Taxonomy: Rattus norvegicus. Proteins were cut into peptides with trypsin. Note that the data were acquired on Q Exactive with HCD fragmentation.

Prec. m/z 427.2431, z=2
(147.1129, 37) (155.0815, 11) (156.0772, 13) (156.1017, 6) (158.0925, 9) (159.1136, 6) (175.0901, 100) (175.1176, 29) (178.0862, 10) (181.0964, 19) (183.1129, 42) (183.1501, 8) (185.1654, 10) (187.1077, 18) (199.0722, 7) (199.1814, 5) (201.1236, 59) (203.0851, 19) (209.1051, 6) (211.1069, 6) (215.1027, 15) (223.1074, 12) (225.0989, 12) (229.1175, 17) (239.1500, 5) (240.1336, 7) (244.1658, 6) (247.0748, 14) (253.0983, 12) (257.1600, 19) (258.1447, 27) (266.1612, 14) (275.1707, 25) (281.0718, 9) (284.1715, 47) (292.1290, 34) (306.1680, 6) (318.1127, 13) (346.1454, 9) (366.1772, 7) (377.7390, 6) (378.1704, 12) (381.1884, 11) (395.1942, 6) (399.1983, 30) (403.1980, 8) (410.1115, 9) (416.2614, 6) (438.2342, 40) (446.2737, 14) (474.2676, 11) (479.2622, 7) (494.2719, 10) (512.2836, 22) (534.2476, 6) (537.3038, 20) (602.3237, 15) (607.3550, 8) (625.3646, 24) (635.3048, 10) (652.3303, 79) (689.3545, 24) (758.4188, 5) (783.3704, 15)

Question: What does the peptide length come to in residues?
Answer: It has 7 residues.

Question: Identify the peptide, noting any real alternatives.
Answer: DLLDLHK, probability 0.85

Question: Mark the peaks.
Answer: 147.1129 -> y1, 201.1236 -> a2, 211.1069 -> b2-H2O, 229.1175 -> b2, 266.1612 -> y2-H2O, 284.1715 -> y2, 366.1772 -> int DLH, 479.2622 -> int LDLH, 494.2719 -> y4-H2O, 512.2836 -> y4, 607.3550 -> y5-H2O, 625.3646 -> y5, 689.3545 -> b6-H2O

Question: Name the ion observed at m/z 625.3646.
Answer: Ion: y5. m/z: 625.3646. Corresponds to the last 5 residues (LDLHK), charge 1+.